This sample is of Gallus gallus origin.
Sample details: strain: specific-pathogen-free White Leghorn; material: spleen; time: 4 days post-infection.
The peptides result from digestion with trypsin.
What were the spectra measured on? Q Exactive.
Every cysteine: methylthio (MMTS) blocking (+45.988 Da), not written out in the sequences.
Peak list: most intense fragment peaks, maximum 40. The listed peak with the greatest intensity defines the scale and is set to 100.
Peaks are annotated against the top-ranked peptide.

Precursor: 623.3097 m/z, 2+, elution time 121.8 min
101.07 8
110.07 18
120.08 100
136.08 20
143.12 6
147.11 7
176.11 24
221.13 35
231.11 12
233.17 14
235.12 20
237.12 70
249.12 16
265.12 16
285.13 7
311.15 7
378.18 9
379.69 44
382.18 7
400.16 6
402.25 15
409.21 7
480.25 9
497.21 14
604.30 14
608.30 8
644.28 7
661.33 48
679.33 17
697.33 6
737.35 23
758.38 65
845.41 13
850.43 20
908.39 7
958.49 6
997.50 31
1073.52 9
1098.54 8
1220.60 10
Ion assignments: 147.11: y1, 409.21: y3, 480.25: y4, 608.30: y5, 737.35: y6, 850.43: y7, 997.50: y8, 1098.54: y9, 249.12: b2, 231.11: b2-H2O, 378.18: b3-H2O, 221.13: a2, 101.07: immonium Q, 120.08: immonium F
What it could be: {"FTFLEQAFDK": 0.99}
Molecular formula: C60H84N12O17; Error: -2.3 ppm; Share of listed intensity explained: 37%; Backbone bonds with an ion: 8 of 9; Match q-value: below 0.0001; Protein's organism: Gallus gallus; Measured neutral mass: 1244.605 Da; Residues the ladder does not order: F8-D9